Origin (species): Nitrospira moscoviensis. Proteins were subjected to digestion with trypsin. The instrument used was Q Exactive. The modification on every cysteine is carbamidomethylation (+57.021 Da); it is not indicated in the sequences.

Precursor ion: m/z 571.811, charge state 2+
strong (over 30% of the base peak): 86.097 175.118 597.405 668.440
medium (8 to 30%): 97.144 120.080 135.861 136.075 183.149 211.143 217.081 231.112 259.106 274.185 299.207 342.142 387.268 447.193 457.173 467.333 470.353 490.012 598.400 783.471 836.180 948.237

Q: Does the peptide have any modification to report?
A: Yes, the peptide bears cyclisation to pyroglutamate on the N-terminus.

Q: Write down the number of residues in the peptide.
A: 10 amino acid residues.

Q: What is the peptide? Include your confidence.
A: (pyro)-QFTDAPILVR, 0.99

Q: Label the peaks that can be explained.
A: 597.41 is y(5), 175.12 is y(1), 668.44 is y(6), 86.10 is imm(L/I), 217.08 is int TD, 231.11 is a(2), 183.15 is int PI-28, 342.14 is b(3)-18, 299.21 is y(5)^2, 120.08 is imm(F), 783.47 is y(7), 387.27 is y(3), 274.19 is y(2), 211.14 is int PI, 259.11 is b(2), 457.17 is b(4)-18

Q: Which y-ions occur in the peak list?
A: y1, y2, y3, y5, y6 and y7.

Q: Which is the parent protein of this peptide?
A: Putative Nitrite oxidoreductase, alpha subunit (NITMOv2_4538, A0A0K2GJY5), residues 380 to 389.

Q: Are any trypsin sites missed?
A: There are none.